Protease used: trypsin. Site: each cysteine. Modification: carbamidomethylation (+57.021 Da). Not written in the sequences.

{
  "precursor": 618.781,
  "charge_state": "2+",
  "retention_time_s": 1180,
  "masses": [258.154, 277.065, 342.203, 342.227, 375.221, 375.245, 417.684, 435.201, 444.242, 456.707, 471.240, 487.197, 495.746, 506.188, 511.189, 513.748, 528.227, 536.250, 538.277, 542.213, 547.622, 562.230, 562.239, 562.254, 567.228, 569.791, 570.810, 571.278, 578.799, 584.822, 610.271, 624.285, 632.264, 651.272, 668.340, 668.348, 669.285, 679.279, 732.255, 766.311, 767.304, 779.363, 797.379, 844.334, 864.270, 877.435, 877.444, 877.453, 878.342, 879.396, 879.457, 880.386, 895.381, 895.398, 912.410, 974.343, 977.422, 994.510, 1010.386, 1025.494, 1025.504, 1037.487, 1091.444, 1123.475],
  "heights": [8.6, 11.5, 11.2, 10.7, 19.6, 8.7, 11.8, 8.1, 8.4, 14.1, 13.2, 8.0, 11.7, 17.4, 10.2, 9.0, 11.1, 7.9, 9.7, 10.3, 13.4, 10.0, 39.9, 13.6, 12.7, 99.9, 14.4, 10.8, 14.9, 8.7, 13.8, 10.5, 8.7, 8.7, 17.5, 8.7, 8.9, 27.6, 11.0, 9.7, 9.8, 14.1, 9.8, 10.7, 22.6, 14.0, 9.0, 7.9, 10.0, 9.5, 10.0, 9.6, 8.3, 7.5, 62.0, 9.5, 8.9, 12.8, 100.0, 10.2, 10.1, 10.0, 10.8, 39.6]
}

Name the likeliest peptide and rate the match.
ILDESHS(+79.97)IDK
Confidence: 98%
Other possibilities: none in contention

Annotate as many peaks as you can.
b3 (342.20) | y3 (375.22) | y4-H3PO4 (444.24) | y8-H3PO4++ (456.71) | b4 (471.24) | y4 (542.21) | y9++ (562.24) | precursor-H3PO4++ (569.79) | precursor-NH3++ (610.27) | y6-H3PO4 (668.34) | y5 (679.28) | y6 (766.31) | y7-H3PO4 (797.38) | b7-H2O (844.33) | b8-H3PO4 (877.44) | y7-NH3 (878.34) | y8-H3PO4 (912.41) | y8 (1010.39) | y9-H3PO4 (1025.49) | y9 (1123.48)

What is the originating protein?
Chromodomain-helicase-DNA-binding protein 8 (CHD8, Q9HCK8), residues 729 to 738.

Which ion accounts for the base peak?
You are looking at y8 at m/z 1010.386, which corresponds to the last 8 residues (DESHSIDK), charge 1+.